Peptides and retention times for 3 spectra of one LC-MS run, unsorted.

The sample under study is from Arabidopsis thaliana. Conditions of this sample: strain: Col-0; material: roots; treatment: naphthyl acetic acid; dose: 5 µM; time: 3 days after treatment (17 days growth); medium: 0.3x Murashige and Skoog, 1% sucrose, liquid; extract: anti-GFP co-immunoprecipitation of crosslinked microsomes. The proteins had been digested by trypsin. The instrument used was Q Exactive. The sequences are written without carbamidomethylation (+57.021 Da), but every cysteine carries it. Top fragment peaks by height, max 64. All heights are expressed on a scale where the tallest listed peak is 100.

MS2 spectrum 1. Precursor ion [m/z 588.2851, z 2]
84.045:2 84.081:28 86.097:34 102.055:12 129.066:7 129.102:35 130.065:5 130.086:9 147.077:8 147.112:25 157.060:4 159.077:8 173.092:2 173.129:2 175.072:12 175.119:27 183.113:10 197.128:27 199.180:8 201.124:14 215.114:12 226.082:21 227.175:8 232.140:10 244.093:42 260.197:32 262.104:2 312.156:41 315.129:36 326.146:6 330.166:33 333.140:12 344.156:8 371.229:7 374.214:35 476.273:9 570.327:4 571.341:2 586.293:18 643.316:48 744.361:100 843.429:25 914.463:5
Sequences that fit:
1. SSSAVTGPDAQR | 99%
Ions assigned:
y1: 175.119
y3: 374.214
y5: 586.293
y6: 643.316
y7: 744.361
y8: 843.429
y9: 914.463
b2: 175.072
b3: 262.104
b4: 333.140
b2-H2O: 157.060
b3-H2O: 244.093
b4-H2O: 315.129
a2: 147.077
int SA: 159.077
int VT-CO: 173.129
int VT-H2O: 183.113
int VT: 201.124
imm Q-NH3: 84.045
RT (min): 19.5

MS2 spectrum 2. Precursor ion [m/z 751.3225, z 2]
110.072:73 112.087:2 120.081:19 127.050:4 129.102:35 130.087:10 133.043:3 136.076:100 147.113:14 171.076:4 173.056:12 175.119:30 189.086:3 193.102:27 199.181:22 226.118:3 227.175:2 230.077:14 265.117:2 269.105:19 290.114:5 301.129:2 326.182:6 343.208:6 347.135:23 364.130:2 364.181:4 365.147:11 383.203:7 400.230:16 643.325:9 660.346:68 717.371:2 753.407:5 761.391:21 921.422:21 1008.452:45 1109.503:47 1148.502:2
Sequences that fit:
1. GDGYTSCTPYGPAR | 99%
Ions assigned:
y1: 175.119
y3: 343.208
y4: 400.230
y6: 660.346
y7: 761.391
y8: 921.422
y9: 1008.452
y10: 1109.503
b2: 173.056
b3: 230.077
y3-NH3: 326.182
y4-NH3: 383.203
y6-NH3: 643.325
int TS-H2O: 171.076
int TS: 189.086
int GPA: 226.118
int YT: 265.117
imm R-NH3: 112.087
imm C(cam): 133.043
imm Y: 136.076
RT (min): 36.0

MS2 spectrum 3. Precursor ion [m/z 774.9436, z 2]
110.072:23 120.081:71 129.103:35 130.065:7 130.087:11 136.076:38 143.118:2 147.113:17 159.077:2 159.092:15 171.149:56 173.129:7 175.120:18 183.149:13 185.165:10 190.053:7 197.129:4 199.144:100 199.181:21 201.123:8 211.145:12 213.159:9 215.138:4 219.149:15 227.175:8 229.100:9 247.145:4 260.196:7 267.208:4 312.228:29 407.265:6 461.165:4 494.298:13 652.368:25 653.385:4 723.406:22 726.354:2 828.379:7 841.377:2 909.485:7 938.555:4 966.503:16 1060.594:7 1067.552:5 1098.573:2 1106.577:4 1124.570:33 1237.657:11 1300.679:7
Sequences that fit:
1. VVLLGTGWAGTSFLK | 99%
Ions assigned:
y1: 147.113
y2: 260.196
y3: 407.265
y4: 494.298
y6: 652.368
y7: 723.406
y8: 909.485
y9: 966.503
y10: 1067.552
y11: 1124.570
y12: 1237.657
b2: 199.144
b3: 312.228
y1-H2O: 129.103
y1-NH3: 130.087
a2: 171.149
int GT: 159.077
int VL-CO: 185.165
int LL-CO: 199.181
int VL: 213.159
int LL: 227.175
imm F: 120.081
imm W: 159.092
RT (min): 79.3